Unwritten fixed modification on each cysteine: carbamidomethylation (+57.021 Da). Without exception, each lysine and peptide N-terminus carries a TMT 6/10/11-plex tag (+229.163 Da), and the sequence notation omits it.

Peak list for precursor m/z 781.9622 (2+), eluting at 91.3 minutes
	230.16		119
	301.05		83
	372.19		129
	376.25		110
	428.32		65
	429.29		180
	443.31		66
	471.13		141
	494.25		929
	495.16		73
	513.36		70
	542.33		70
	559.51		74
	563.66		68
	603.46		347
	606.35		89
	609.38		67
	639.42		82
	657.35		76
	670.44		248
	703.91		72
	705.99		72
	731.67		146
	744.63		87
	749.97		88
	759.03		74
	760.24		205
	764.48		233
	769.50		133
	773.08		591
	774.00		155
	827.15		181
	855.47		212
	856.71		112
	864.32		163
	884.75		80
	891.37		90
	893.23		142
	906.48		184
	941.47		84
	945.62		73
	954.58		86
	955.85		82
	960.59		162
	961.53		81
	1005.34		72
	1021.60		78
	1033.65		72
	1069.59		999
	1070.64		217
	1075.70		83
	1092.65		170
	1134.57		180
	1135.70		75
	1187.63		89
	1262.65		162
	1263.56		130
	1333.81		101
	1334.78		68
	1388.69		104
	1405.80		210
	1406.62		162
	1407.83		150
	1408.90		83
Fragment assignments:
| m/z | ion |
|---|---|
| 376.25 | y_1 +K |
| 603.46 | y_3 +NI |
| 906.48 | y_6 +STD |
| 1092.65 | y_8 +SV |
| 1262.65 | y_10 +AV |
| 301.05 | b_1 +A |
| 372.19 | b_2 +A |
| 471.13 | b_3 +V |
| 657.35 | b_5 +SV |
| 744.63 | b_6 +S |
| 960.59 | b_8 +TD |
| 1187.63 | b_10 +NI |
| 494.25 | y_7-H2O++ |
| 639.42 | b_5-H2O |
| 443.31 | a_3 |
| 773.08 | precursor-H2O++ |
| 961.53 | b_8 M+1 |
| 1263.56 | y_10 M+1 |
Best match: AAVSVSTDNIK [0.99]
Modified residues: only the fixed ones
Elemental formula: C62[13C]8H121N15[15N]2O22
Calculated monoisotopic mass: 1561.9081 Da
Bonds covered: 7 of 10
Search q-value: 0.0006
Residues whose order the peaks leave open: S4-V5, T7-D8, N9-I10

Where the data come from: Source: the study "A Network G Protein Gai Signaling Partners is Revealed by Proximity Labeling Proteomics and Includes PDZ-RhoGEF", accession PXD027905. Taxonomy: Homo sapiens. The protein sample was treated with trypsin for digestion. Data were collected with CID fragmentation on Orbitrap Fusion. The fragment scans are low resolution (about ±0.5 m/z).